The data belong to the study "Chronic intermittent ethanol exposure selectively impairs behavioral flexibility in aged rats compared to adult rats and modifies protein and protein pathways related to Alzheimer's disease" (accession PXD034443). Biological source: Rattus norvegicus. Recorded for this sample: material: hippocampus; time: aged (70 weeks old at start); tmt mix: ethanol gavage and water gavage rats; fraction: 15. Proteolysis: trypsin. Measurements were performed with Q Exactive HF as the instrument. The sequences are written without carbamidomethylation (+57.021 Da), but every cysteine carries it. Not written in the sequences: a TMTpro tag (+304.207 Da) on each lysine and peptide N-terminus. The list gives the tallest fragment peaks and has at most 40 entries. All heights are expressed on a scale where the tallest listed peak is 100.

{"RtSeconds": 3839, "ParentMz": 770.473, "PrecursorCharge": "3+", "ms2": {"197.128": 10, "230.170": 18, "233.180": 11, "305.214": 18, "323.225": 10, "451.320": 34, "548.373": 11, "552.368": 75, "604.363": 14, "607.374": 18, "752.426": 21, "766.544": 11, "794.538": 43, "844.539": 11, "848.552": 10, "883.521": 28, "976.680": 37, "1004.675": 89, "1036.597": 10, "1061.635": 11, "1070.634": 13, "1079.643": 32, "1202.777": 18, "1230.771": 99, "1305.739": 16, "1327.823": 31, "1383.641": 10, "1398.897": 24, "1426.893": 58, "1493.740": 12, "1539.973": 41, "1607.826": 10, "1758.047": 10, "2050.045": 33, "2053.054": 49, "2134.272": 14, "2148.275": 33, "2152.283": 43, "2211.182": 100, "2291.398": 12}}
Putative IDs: {"GKPLPEPVLW[+31.9898]TK": 0.90}
Mods: dioxidation on W10 | Protein: Cell adhesion molecule 2 (Cadm2, Q1WIM2) | Protein positions: 252-263 | Species: Rattus norvegicus | Residues whose order the peaks leave open: G1-K2, P3-L4, P5-E6
Ion assignments:
451.320  y1+
552.368  y2+
883.521  y4+
1079.643  y6+
1305.739  y8+
794.538  b2+
1004.675  b4+
1230.771  b6+
1327.823  b7+
1426.893  b8+
1539.973  b9+
1758.047  b10+
752.426  y3-H2O+
1061.635  y6-H2O+
607.374  b6-NH3++
766.544  a2+
976.680  a4+
1202.777  a6+
1398.897  a8+
197.128  internal-PV
305.214  cleaved tag